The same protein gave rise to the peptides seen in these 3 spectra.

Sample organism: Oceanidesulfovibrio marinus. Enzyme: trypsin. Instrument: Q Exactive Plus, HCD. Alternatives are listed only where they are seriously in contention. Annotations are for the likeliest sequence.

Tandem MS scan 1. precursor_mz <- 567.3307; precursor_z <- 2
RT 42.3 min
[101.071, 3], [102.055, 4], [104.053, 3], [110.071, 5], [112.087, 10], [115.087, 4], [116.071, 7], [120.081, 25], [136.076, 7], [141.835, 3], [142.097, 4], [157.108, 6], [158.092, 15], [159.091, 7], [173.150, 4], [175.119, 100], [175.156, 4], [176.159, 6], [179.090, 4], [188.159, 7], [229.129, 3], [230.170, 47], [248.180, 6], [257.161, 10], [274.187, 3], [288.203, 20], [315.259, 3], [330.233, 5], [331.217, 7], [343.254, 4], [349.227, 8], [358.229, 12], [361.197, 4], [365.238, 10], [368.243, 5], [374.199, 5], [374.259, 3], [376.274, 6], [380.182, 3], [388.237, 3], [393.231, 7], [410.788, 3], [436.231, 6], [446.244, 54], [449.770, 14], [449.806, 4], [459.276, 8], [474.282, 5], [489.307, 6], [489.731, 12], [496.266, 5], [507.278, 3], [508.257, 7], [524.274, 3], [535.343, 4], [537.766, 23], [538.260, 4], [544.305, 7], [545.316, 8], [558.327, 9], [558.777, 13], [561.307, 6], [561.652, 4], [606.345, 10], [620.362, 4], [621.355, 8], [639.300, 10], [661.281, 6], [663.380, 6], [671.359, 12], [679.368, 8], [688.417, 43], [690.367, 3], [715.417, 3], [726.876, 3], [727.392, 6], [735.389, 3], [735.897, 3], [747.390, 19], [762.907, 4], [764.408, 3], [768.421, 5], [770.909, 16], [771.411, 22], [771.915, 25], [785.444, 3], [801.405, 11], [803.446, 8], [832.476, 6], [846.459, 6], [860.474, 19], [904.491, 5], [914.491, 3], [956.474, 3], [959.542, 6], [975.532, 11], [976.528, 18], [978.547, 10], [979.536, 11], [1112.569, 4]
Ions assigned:
mz,ion
175.119,y1 +R
274.187,y2 +V
688.417,y6
803.446,y7 +D
331.217,b1 +[TMT6plex]-T
446.244,b2 +D
690.367,b4 +LM
747.390,b5 +G
860.474,b6 +L
959.542,b7 +V
157.108,y1-H2O
158.092,y1-NH3
257.161,y2-NH3
832.476,a6
558.327,parent-H2O(2+)
104.053,M immonium
112.087,R-NH3 immonium
230.170,cleaved tag
Potential peptides: {"[TMT6plex]-TDLMGLVR": 0.99}

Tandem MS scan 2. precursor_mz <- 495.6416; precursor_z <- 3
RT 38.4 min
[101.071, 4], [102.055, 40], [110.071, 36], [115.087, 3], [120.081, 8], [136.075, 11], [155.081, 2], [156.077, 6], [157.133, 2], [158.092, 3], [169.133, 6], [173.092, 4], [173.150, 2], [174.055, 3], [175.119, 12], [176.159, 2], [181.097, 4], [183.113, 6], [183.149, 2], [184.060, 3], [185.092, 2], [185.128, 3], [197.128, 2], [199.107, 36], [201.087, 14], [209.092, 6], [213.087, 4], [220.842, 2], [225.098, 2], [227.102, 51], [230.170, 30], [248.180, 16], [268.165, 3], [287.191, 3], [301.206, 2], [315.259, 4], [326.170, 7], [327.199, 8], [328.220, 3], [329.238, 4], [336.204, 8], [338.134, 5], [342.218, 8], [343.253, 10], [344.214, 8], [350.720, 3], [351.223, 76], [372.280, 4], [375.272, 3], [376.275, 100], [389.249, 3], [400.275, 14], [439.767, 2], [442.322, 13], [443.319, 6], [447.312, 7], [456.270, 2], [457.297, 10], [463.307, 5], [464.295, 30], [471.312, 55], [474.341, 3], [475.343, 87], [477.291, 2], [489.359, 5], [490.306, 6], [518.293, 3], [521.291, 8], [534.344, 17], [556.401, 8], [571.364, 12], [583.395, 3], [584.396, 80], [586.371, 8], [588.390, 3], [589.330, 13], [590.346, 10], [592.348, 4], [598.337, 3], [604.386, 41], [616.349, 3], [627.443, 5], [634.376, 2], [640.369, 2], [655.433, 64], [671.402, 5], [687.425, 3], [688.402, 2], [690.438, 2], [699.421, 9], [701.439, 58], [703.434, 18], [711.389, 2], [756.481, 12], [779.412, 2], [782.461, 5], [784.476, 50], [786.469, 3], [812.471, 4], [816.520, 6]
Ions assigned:
mz,ion
376.275,y1 +K[TMT6plex]
475.343,y2 +V
604.386,y3 +E
701.439,y4 +P
351.223,y4(2+)
287.191,b1 +[TMT6plex]-G
400.275,b2 +L
471.312,b3 +A
584.396,b4 +L
655.433,b5 +A
784.476,b6 +E
586.371,y3-H2O
342.218,y4-H2O(2+)
812.471,y5-H2O
372.280,a2
443.319,a3
556.401,a4
627.443,a5
756.481,a6
157.133,internal-LA-CO
173.092,internal-AE-CO
185.128,internal-LA
199.107,internal-EP-CO
201.087,internal-AE
209.092,internal-EP-H2O
227.102,internal-EP
326.170,internal-PEV
102.055,E immonium
230.170,cleaved tag
Potential peptides: {"[TMT6plex]-GLALAEPEVK[TMT6plex]": 0.99}
Likely co-fragmented peptide: [TMT6plex]-AFAALIHSAK[TMT6plex], charge 3, m/z 496.31; its peaks: y2 447.312, y3 534.344, b4 590.346, y4 671.402, b5 703.434, b6 816.520

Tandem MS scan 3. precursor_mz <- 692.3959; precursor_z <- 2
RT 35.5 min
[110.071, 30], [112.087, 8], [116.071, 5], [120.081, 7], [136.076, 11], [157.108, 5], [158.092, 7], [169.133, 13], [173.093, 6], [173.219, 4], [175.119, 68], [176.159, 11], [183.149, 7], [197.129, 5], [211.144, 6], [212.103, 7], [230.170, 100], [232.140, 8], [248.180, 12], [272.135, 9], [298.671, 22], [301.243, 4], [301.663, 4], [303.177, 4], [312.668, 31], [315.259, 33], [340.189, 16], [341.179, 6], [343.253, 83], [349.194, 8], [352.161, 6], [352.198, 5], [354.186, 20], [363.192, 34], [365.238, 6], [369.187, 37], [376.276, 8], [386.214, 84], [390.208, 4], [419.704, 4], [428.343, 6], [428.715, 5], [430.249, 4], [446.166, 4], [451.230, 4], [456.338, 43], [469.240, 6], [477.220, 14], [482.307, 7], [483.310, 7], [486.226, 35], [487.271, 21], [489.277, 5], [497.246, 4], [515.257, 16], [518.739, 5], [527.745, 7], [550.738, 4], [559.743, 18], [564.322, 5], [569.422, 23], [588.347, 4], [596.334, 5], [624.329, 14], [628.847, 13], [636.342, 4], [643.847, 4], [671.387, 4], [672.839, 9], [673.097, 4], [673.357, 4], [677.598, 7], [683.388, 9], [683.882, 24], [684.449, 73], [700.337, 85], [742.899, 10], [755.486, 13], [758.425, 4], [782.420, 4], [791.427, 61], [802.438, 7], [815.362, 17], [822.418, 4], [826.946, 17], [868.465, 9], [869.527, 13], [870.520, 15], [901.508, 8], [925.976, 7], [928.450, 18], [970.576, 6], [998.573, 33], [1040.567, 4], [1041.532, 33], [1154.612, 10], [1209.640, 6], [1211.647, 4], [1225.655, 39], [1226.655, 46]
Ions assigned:
mz,ion
175.119,y1 +R
386.214,y3 +PN
515.257,y4 +E
700.337,y6 +AN
815.362,y7 +D
928.450,y8 +L
1041.532,y9 +L
343.253,b1 +[TMT6plex]-L
456.338,b2 +L
569.422,b3 +L
684.449,b4 +D
755.486,b5 +A
869.527,b6 +N
998.573,b7 +E
157.108,y1-H2O
158.092,y1-NH3
272.135,y2-NH3
369.187,y3-NH3
497.246,y4-H2O
315.259,a1
428.343,a2
970.576,a7
683.388,parent-H2O(2+)
683.882,parent-NH3(2+)
212.103,internal-PN
112.087,R-NH3 immonium
230.170,cleaved tag
Potential peptides: {"[TMT6plex]-LLLDANEPNR": 0.99}

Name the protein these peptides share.
Adenylyl-sulfate reductase subunit alpha (DQK91_00230, A0A6P1ZPA3).

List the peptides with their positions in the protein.
GLALAEPEVK (12-21), TDLMGLVR (95-102), LLLDANEPNR (196-205).

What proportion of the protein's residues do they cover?
4% (28 of 664 residues).